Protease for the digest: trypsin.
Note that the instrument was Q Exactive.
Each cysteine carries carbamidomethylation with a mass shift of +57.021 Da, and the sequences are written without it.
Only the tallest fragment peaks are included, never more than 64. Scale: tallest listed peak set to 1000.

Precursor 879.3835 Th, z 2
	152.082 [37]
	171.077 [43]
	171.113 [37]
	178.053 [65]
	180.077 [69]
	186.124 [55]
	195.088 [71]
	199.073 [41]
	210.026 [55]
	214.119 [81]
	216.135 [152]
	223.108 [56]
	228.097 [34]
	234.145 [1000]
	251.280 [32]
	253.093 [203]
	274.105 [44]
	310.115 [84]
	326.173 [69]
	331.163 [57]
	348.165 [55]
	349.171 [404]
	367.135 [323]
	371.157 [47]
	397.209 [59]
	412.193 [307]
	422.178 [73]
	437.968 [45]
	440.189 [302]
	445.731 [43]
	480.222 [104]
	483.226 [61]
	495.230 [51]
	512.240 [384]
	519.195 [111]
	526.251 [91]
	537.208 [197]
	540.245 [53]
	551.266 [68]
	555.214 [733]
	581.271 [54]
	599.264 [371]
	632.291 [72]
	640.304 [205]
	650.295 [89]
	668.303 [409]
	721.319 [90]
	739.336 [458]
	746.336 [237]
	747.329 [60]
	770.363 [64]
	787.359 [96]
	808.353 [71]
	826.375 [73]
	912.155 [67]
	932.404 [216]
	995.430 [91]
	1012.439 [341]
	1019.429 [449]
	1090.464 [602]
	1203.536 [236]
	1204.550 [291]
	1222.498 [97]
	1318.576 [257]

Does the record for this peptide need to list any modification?
No reportable modification.

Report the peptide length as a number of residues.
Residues: 17.

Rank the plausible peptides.
  STGGHDLASGEFSYDSK | very strong

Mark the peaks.
  234.145 y2 +SK
  349.171 y3 +D
  512.240 y4 +Y
  599.264 y5 +S
  746.336 y6 +F
  932.404 y8 +GE
  1019.429 y9 +S
  1090.464 y10 +A
  1203.536 y11 +L
  1318.576 y12 +D
  440.189 b5
  555.214 b6 +D
  668.303 b7 +L
  739.336 b8 +A
  826.375 b9 +S
  1012.439 b11 +GE
  216.135 y2-H2O
  331.163 y3-H2O
  171.077 b2-H2O
  228.097 b3-H2O
  422.178 b5-H2O
  537.208 b6-H2O
  650.295 b7-H2O
  721.319 b8-H2O
  808.353 b9-H2O
  412.193 a5
  640.304 a7
  195.088 int GH
  253.093 int HD
  274.105 int SGE
  310.115 int GHD
  367.135 int GGHD